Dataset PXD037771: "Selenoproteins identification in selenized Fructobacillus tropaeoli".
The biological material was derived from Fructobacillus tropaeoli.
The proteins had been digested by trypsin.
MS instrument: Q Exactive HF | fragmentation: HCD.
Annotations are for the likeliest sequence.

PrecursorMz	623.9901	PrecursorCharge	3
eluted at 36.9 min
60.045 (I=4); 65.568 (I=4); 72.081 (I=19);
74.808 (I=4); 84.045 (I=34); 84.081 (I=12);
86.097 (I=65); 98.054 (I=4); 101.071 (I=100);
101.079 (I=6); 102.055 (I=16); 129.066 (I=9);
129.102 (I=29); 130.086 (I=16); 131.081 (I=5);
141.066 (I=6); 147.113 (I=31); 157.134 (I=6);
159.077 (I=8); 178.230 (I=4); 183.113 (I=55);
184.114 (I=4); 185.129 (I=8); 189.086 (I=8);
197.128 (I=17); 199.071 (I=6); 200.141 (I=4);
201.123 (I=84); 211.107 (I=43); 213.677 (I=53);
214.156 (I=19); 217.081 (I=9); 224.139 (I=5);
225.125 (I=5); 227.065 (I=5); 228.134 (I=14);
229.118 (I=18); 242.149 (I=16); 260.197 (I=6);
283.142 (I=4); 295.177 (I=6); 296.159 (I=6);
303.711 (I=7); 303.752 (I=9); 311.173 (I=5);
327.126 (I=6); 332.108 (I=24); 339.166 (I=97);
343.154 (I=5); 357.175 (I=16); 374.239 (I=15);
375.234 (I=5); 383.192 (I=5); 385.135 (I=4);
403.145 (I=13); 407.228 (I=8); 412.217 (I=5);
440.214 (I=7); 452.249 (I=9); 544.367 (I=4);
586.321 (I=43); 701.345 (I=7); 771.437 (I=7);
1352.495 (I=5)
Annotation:
- y1 +K, 147.113
- y2 +I, 260.197
- y3 +N, 374.239
- y5 +PD, 586.321
- y7 +GK, 771.437
- b2 +EV, 229.118
- b3 +Q, 357.175
- y1-H2O, 129.102
- y1-NH3, 130.086
- b2-H2O, 211.107
- b3-H2O, 339.166
- b4-H2O, 452.249
- a1, 102.055
- a2, 201.123
- AS-CO internal, 131.081
- AS-H2O internal, 141.066
- LA-CO internal, 157.134
- AS internal, 159.077
- LA internal, 185.129
- SE-CO internal, 189.086
- SE-H2O internal, 199.071
- VQ-CO internal, 200.141
- QL-CO internal, 214.156
- SE internal, 217.081
- VQ internal, 228.134
- QL internal, 242.149
- SED internal, 332.108
- ASED internal, 403.145
- PDNI internal, 440.214
- imm S, 60.045
- imm V, 72.081
- imm E-H2O, 84.045
- imm K-NH3, 84.081
- imm L/I, 86.097
- imm Q, 101.071
Proposed sequence: EVQLASEDLNGKPDNIK
Match confidence: 0.90
Also possible: -
Modified residues: none | Molecular formula: C79H132N22O30 | Mass error: +0.3 ppm | Matched intensity: 76% | Bond coverage: 7 of 16 | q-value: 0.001 | Source protein: Elongation factor Ts (tsf, A0A3F3GZQ5) | Residues whose order the peaks leave open: E1-V2, L4-N10, G11-K12, P13-D14